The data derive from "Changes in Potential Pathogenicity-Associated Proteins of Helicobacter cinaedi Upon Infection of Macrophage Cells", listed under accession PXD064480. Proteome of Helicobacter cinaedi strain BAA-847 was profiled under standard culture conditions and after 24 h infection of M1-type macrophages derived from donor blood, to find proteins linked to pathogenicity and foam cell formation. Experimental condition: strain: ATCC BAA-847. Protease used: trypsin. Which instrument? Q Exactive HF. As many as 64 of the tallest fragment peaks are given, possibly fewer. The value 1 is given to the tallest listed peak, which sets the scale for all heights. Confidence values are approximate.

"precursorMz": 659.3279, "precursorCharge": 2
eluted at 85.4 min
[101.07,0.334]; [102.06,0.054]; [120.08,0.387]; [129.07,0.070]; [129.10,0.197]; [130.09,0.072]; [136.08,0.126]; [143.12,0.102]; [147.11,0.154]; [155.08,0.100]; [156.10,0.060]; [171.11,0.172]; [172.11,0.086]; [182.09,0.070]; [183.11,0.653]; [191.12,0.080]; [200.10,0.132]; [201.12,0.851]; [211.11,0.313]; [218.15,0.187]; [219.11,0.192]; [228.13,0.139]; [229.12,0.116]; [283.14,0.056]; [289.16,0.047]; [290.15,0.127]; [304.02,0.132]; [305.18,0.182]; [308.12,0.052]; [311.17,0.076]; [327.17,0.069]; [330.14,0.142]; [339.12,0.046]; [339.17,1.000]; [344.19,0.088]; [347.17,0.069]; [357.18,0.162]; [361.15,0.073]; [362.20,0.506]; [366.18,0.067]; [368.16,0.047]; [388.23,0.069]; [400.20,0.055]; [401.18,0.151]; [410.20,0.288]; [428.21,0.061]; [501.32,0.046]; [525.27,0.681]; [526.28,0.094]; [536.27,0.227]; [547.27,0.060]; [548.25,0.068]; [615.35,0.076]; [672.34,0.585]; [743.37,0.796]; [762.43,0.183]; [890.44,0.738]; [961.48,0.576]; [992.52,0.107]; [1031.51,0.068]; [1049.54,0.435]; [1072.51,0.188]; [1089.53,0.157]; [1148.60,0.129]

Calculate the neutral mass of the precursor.
Result 1316.641 Da; calc: (m/z − 1.00728) × 2.

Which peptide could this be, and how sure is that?
EVQAFAFYGSAK (confidence 0.99)

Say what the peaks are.
101.07 (immonium Q), 102.06 (a1), 120.08 (immonium F), 129.10 (y1-18), 130.09 (y1-17), 136.08 (immonium Y), 147.11 (y1), 172.11 (internal QA-28), 191.12 (internal AF-28), 200.10 (internal QA), 201.12 (a2), 211.11 (b2-18), 218.15 (y2), 219.11 (internal AF), 228.13 (internal VQ), 229.12 (b2), 290.15 (internal AFA), 305.18 (y3), 308.12 (internal YGS), 339.17 (b3-18), 344.19 (y4-18), 347.17 (internal QAF), 357.18 (b3), 362.20 (y4), 366.18 (internal FAF), 368.16 (internal FYG), 410.20 (b4-18), 428.21 (b4), 525.27 (y5), 536.27 (y10-18^2), 672.34 (y6), 743.37 (y7), 890.44 (y8), 961.48 (y9), 1072.51 (y10-17), 1089.53 (y10)
Looks chimeric with: VAVGTEFNLVNR, 2+, precursor 659.86. Ions: 171.11 (b2), 289.16 (y2), 388.23 (y3), 615.35 (y5), 762.43 (y6), 992.52 (y8), 1049.54 (y9), 1148.60 (y10)